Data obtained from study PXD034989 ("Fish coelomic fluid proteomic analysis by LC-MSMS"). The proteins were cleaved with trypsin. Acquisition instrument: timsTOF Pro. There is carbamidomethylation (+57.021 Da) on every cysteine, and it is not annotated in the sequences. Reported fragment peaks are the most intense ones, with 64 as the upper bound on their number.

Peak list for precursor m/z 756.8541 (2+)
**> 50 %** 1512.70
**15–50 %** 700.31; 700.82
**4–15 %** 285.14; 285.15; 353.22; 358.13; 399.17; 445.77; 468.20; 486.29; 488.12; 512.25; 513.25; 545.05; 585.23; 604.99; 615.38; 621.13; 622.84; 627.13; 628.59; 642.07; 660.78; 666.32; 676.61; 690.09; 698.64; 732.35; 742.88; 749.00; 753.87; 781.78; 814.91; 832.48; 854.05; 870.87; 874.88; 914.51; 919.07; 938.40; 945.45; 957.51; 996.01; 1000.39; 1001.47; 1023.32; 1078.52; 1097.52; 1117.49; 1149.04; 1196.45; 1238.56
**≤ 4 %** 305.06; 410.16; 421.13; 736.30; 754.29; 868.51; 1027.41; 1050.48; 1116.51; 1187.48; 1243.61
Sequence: LPWDGPDDMPLEK
Assignment confidence: 0.90
Not ruled out: -
Modified residues: none
Formula: C68H101N15O22S
Share of listed intensity explained: 35%
Bond coverage: 5 of 12
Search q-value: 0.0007
Order not shown by the fragments: P2-D4, G5-P6, D8-M9, P10-K13
Ions assigned: 486.29 [y4] | 512.25 [b4] | 666.32 [b6] | 700.31 [y12^2] | 700.82 [y12^2 M+1] | 732.35 [y6] | 1001.47 [y9] | 1027.41 [b9] | 1512.70 [p]